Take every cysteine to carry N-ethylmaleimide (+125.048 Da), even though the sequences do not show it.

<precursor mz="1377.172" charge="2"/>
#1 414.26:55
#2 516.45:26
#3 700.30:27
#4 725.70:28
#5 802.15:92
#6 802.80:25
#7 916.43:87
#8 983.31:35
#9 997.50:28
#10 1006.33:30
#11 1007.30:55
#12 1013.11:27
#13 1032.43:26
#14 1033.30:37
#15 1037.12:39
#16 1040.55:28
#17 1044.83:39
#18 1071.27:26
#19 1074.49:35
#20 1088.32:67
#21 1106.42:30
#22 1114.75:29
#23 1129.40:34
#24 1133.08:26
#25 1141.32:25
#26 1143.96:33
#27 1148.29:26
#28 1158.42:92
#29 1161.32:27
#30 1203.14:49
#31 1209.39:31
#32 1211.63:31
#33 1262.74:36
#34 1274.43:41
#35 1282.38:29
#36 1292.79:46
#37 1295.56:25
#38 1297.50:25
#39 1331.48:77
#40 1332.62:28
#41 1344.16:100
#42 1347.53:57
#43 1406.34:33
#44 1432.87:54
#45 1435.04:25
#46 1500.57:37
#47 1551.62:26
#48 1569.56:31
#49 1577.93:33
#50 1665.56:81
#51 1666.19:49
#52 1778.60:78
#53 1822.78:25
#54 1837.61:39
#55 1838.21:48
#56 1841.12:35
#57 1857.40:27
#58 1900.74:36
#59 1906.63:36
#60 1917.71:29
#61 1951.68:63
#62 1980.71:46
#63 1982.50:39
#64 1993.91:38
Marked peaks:
y(4)	414.26
y(7)	802.15
y(8)	916.43
y(10)	1158.42
y(14)	1665.56
y(15)	1778.60
y(16)	1906.63
b(6)	700.30
b(9)	1088.32
b(11)	1331.48
b(15)	1837.61
b(16)	1951.68
y(10)-17	1141.32
b(9)-17	1071.27
b(11)+i	1332.62
Possible sequences: {"ALQQQMFQIDQTYNQNPYQPGIK": 0.99}
PTMs: none | Chemical formula: C122H185N33O38S | Calculated mass: 2752.3279 Da | Explained intensity: 33% | Cleavages seen: 9 of 22 | Order taken from the database: A1-M6, D10-Q11, T12-Y13, N14-Q15, P17-Q19, P20-K23

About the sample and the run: Protease for the digest: trypsin. Spectra were acquired by CID fragmentation; the instrument was Orbitrap Fusion Lumos. Fragment tolerance: 0.5 m/z.